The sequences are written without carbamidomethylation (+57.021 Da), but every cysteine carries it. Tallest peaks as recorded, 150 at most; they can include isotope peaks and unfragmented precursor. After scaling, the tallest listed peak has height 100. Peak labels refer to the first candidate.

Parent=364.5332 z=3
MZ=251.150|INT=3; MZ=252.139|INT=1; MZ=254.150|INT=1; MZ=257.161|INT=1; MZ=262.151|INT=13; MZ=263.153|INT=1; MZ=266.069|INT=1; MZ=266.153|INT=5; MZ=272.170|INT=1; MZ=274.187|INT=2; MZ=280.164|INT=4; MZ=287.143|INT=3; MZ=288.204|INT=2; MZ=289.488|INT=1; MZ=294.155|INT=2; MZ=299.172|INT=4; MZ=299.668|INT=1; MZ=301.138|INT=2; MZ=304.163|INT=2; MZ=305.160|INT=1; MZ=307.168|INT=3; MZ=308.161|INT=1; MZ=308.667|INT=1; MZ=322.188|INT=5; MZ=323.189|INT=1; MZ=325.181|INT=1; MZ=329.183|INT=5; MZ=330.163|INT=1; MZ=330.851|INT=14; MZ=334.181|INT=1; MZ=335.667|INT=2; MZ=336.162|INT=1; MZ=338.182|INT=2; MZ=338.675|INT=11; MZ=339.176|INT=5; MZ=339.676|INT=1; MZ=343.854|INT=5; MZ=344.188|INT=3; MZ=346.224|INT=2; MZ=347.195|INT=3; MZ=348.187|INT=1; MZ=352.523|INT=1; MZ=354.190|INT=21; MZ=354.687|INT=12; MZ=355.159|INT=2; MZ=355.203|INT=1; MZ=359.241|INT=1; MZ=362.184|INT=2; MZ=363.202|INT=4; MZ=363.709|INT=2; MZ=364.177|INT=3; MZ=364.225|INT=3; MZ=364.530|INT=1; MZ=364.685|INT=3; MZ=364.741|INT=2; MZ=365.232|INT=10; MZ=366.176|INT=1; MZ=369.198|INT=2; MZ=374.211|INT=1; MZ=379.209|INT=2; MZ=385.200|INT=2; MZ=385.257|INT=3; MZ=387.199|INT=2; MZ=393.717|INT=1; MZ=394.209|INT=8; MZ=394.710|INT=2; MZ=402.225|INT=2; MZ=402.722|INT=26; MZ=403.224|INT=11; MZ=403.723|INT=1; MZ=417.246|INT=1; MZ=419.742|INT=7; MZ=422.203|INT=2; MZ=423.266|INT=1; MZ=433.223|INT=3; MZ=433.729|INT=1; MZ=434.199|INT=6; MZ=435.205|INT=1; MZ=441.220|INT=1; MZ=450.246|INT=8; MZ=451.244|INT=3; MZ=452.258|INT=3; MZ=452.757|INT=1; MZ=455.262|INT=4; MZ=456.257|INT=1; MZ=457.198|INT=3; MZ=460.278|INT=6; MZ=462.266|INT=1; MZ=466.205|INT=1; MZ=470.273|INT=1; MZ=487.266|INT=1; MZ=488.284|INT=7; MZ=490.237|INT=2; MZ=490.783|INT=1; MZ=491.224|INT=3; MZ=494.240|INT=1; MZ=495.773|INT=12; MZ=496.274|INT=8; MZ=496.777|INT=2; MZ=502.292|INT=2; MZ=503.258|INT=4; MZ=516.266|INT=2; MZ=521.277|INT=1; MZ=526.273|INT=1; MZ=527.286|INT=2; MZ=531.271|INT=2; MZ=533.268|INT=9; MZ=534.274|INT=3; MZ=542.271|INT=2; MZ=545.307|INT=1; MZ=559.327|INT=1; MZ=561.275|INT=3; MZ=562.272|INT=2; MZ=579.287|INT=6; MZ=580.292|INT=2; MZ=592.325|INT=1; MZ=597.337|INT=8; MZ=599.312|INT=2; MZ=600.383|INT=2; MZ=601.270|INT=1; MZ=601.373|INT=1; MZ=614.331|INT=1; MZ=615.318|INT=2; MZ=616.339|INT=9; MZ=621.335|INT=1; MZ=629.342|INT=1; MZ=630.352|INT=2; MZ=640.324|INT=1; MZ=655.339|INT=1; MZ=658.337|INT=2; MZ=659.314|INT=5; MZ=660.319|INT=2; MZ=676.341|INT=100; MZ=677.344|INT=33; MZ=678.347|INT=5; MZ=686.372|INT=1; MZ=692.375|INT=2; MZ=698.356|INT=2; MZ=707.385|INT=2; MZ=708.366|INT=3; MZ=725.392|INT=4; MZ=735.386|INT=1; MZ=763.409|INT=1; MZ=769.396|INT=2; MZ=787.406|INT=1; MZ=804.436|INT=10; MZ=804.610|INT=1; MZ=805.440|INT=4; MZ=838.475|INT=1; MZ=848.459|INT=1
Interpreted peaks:
| m/z | ion |
|---|---|
| 322.188 | y2 +FR |
| 450.246 | y3 +Q |
| 579.287 | y4 +E |
| 676.341 | y5 +P |
| 338.675 | y5++ |
| 804.436 | y6 +K |
| 402.722 | y6++ |
| 452.258 | y7++ +V |
| 495.773 | y8++ +S |
| 330.851 | y8+++ |
| 305.160 | y2-NH3 |
| 433.223 | y3-NH3 |
| 561.275 | y4-H2O |
| 658.337 | y5-H2O |
| 659.314 | y5-NH3 |
| 330.163 | y5-NH3++ |
| 787.406 | y6-NH3 |
| 393.717 | y6-H2O++ |
| 394.209 | y6-NH3++ |
| 364.530 | parent+++ |
| 355.159 | int. PEQ |
| 323.189 | y2 isotope |
| 339.176 | y5++ isotope |
| 339.676 | y5++ 2nd isotope |
| 394.710 | y6-NH3++ isotope |
| 403.224 | y6++ isotope |
| 403.723 | y6++ 2nd isotope |
| 452.757 | y7++ isotope |
| 496.274 | y8++ isotope |
| 496.777 | y8++ 2nd isotope |
| 580.292 | y4 isotope |
| 660.319 | y5-NH3 isotope |
| 677.344 | y5 isotope |
| 678.347 | y5 2nd isotope |
| 805.440 | y6 isotope |
Likeliest peptide: TSVKPEQFR
Estimated confidence: 0.99
Alternatives: -
PTMs: none
Chemical formula: C48H78N14O15
Explained intensity: 50%
Bond coverage: 7 of 8
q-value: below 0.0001
Order taken from the database: F8-R9

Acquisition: This sample is of Myxococcus xanthus origin. Experimental condition: material: cells; treatment: biotin 100 µM and cephalexin 35 µg/ml; time: 4 h; medium: 1% CTT liquid medium; extract: streptavidin enrichment of biotinylated proteins, on-bead tryptic digest. Enzyme: trypsin. The fragmentation method was HCD, and the measurements were made on Orbitrap Exploris 480.